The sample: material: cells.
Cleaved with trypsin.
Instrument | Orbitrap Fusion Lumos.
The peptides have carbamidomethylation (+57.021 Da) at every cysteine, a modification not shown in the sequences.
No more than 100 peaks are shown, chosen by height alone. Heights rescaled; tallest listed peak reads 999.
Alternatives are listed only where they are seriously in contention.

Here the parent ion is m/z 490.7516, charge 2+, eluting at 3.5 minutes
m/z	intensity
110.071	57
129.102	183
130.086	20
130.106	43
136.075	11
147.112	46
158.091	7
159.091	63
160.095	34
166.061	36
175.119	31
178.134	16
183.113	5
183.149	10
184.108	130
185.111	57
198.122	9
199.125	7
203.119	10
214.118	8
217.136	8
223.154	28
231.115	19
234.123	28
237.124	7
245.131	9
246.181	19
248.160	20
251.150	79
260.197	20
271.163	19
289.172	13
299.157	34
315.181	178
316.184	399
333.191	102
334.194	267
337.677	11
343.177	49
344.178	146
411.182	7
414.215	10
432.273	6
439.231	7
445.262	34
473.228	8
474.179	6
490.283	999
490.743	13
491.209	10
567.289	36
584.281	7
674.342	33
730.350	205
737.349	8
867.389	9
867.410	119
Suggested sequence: LHYQTYR (prob. 98%)
Formula: C45H65N13O12; Calculated mass: 979.4876 Da; Explained intensity: 16%; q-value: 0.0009; Neutral mass: 979.489 Da
Peaks accounted for: 110.07 (Imm-H) | 136.08 (Imm-Y) | 158.09 (y1-NH3) | 175.12 (y1) | 223.15 (a2) | 251.15 (b2) | 414.22 (b3) | 439.23 (y3) | 567.29 (y4) | 730.35 (y5) | 867.41 (y6)